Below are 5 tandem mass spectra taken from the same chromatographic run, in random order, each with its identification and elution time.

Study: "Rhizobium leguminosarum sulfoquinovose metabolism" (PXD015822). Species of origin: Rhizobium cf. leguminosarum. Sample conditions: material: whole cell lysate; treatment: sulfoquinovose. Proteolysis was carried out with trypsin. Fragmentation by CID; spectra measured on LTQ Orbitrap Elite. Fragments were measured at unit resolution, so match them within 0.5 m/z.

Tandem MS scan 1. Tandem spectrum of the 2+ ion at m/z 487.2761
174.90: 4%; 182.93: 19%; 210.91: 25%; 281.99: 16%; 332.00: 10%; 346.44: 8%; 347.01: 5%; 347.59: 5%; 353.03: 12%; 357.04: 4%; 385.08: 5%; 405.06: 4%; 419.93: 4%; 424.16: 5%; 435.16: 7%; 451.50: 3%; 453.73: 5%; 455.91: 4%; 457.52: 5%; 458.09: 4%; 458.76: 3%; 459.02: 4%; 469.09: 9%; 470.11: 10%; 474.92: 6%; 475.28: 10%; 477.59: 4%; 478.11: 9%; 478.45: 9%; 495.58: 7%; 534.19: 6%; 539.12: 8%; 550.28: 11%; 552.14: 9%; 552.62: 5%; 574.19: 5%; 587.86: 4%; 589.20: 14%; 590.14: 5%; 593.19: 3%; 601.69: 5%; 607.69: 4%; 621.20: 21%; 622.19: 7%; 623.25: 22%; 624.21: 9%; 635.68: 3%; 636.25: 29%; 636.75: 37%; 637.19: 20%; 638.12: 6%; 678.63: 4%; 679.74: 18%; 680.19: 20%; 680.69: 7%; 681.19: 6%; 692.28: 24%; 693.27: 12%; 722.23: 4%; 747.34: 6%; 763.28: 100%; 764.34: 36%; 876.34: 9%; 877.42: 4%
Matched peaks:
- y1 +R, 174.90
- y3 +FL, 435.16
- y4 +D, 550.28
- y5 +A, 621.20
- y6 +A, 692.28
- y7 +A, 763.28
- y8 +L, 876.34
- b2 +PL, 210.91
- b3 +A, 281.99
- b4 +A, 353.03
- b5 +A, 424.16
- b6 +D, 539.12
- a2, 182.93
- precursor-H2O^2, 478.45
- y5+i, 622.19
- y6+i, 693.27
- y7+i, 764.34
- y8+i, 877.42
Matches:
1) PLAAADFLR, almost certain
tR = 61.9 min

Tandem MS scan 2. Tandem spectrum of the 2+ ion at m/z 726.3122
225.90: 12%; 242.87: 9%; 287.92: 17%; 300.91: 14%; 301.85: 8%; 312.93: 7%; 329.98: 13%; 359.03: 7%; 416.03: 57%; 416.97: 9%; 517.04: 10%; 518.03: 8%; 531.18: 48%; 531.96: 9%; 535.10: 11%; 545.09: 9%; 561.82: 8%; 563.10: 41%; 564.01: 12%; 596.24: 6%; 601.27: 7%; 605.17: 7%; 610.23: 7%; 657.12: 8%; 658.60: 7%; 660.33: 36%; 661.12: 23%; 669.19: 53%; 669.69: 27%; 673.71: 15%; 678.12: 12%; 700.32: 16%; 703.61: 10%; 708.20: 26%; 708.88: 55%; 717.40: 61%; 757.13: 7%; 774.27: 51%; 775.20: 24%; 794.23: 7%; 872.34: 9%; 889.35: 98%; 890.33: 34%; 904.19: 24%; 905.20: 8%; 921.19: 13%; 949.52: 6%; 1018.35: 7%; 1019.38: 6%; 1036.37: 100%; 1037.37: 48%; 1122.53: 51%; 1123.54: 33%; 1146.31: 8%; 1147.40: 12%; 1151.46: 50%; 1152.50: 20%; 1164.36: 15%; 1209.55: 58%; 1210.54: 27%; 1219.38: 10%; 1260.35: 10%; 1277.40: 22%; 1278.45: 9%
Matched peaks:
- y3 +AIR, 359.03
- y5 +DG, 531.18
- y6 +E, 660.33
- y7 +N, 774.27
- y8 +D, 889.35
- y9 +F, 1036.37
- y10 +D, 1151.46
- y11^2 +W, 669.19
- b3 +GGW, 300.91
- b4 +D, 416.03
- b5 +F, 563.10
- b6 +D, 678.12
- b8 +NE, 921.19
- b11 +DGA, 1164.36
- b12 +I, 1277.40
- y7-NH3, 757.13
- y8-NH3, 872.34
- b5-H2O, 545.09
- b8-NH3, 904.19
- b11-H2O, 1146.31
- b11-NH3, 1147.40
- b12-NH3, 1260.35
- a5, 535.10
- precursor-H2O^2, 717.40
- b4+i, 416.97
- b5+i, 564.01
- y8+i, 890.33
- b8-NH3+i, 905.20
- y9+i, 1037.37
- y10+i, 1152.50
- b12+i, 1278.45
Matches:
1) GGWDFDNEDGAIR, almost certain
tR = 59.3 min

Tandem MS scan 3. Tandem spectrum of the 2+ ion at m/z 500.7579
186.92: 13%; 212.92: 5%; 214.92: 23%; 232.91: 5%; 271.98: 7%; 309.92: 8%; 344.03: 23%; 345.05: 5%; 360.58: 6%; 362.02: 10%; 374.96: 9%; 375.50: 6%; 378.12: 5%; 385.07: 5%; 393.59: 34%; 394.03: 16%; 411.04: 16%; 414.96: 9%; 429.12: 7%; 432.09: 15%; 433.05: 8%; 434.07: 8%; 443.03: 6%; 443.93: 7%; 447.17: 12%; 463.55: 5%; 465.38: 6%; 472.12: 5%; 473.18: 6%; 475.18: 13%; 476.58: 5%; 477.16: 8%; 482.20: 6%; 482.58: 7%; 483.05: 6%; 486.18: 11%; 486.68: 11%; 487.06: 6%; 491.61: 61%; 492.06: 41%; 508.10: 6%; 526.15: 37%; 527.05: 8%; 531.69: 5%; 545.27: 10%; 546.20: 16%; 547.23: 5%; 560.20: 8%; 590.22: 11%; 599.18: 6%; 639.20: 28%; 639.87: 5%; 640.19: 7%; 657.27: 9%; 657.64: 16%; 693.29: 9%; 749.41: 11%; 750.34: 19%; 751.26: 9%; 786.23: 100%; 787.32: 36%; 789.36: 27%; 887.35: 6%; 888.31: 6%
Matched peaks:
- y2 +GH, 212.92
- y3 +P, 309.92
- y4 +T, 411.04
- y5 +D, 526.15
- y6 +I, 639.20
- y7 +F, 786.23
- y7^2, 393.59
- y8 +T, 887.35
- b2 +IT, 214.92
- b3 +F, 362.02
- b4 +I, 475.18
- b5 +D, 590.22
- y5-H2O, 508.10
- b3-H2O, 344.03
- a4, 447.17
- precursor-H2O^2, 491.61
- y5+i, 527.05
- y7+i, 787.32
Matches:
1) ITFIDTPGH, almost certain
tR = 51.9 min

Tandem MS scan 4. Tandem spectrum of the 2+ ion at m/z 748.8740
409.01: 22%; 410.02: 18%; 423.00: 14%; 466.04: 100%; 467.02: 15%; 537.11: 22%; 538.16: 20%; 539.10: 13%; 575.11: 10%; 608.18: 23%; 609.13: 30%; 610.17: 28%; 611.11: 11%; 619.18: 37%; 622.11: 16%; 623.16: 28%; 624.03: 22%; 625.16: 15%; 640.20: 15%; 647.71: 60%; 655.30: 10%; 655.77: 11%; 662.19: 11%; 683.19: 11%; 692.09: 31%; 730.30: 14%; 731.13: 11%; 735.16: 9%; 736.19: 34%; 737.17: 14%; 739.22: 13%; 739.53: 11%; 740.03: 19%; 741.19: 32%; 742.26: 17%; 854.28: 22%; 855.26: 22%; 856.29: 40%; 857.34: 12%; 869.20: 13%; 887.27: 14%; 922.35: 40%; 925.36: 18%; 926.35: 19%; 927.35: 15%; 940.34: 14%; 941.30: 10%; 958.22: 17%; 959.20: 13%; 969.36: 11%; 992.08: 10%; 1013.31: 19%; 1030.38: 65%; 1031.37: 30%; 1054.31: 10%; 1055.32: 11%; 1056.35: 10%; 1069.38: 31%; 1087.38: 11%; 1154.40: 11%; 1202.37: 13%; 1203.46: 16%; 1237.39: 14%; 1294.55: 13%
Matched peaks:
- y3 +YLK, 423.00
- y5 +EA, 623.16
- y6 +L, 736.19
- y8 +DA, 922.35
- y9 +F, 1069.38
- y11^2 +PA, 619.18
- y12 +G, 1294.55
- y12^2, 647.71
- y13^2 +A, 683.19
- b6, 575.11
- b9-H2O, 856.29
- b12 or y11, 1237.39
- precursor-H2O^2, 740.03
- y6+i, 737.17
- b9-H2O+i, 857.34
Matches:
1) MAGPAFDALEAYLK, almost certain
tR = 98.0 min

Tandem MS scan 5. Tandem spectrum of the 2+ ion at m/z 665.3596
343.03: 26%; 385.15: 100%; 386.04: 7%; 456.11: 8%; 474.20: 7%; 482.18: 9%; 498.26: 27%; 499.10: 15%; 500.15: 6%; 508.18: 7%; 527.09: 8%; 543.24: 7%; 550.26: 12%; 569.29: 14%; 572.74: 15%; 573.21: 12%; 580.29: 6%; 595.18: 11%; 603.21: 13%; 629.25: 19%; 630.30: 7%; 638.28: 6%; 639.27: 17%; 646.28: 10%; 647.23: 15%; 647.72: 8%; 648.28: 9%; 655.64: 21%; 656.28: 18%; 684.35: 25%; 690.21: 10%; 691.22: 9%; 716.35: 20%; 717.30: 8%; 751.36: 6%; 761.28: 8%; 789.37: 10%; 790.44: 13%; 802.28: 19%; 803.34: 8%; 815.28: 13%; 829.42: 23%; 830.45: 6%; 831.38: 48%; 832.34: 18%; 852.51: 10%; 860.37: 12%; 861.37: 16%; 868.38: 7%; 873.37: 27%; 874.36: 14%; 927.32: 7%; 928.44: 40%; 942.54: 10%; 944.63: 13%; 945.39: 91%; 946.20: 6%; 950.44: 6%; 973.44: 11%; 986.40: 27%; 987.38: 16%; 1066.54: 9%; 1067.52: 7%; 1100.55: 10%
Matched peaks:
- y3 +PIR, 385.15
- y4 +I, 498.26
- y5 +A, 569.29
- y6 +D, 684.35
- y7 +F, 831.38
- y8 +L, 944.63
- b6, 646.28
- b7 +D, 761.28
- b9 +AI, 945.39
- b5-NH3, 482.18
- b6-NH3, 629.25
- b8-NH3, 815.28
- b9-NH3, 928.44
- precursor-H2O^2, 656.28
- b6-NH3+i, 630.30
- b9+i, 946.20
Matches:
1) AANELFDAIPIR, almost certain
tR = 82.3 min